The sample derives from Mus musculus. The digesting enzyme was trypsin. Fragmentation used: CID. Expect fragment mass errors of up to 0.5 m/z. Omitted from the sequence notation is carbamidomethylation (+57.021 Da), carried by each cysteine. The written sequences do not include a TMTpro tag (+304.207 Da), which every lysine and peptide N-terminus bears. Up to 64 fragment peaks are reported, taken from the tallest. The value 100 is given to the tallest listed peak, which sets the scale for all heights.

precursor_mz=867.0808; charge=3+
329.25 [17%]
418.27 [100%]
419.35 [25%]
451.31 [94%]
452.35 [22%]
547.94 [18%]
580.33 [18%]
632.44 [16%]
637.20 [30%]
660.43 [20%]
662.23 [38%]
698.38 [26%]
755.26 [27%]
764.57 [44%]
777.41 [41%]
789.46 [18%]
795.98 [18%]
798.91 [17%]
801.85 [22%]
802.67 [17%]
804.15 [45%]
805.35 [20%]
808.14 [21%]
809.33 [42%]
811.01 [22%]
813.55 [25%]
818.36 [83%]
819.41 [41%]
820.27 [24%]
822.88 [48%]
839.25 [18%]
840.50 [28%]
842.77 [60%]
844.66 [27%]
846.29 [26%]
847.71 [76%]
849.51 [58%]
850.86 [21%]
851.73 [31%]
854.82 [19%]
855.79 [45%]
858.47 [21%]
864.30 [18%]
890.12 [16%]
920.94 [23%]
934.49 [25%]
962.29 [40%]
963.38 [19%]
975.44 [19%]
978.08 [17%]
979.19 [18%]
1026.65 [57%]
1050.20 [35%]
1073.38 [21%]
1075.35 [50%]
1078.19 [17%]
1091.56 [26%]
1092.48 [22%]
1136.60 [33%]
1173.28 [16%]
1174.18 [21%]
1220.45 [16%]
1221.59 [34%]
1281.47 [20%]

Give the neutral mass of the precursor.
Neutral mass = 3 × (m/z − 1.00728) = 2598.221 Da.

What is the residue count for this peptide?
A total of 18 residues.

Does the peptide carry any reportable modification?
Yes, the peptide bears oxidation on M3 and phosphorylation on S15.

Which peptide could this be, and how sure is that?
LPM(ox)GSQCSVDLESAS(ph)GEK, 0.98

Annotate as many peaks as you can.
418.27 is b1, 451.31 is y1, 1075.35 is b17^2+, 804.15 is y4, 777.41 is y5-H3PO4, 962.29 is y6, 662.23 is b3, 637.20 is y3, 755.26 is b11^2+, 1091.56 is y17^2+ or y7, 698.38 is b10^2+, 419.35 is b1 iso1, 934.49 is b6, 452.35 is y1 iso1, 1073.38 is y7-H2O, 805.35 is y4 iso1, 660.43 is y9^2+, 963.38 is y6 iso1, 580.33 is y2, 864.30 is y6-H3PO4

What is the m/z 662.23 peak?
m/z 662.23, ion b3, the first 3 residues (LPM), charge 1+.

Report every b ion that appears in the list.
b1, b3, b6, b10, b11 and b17.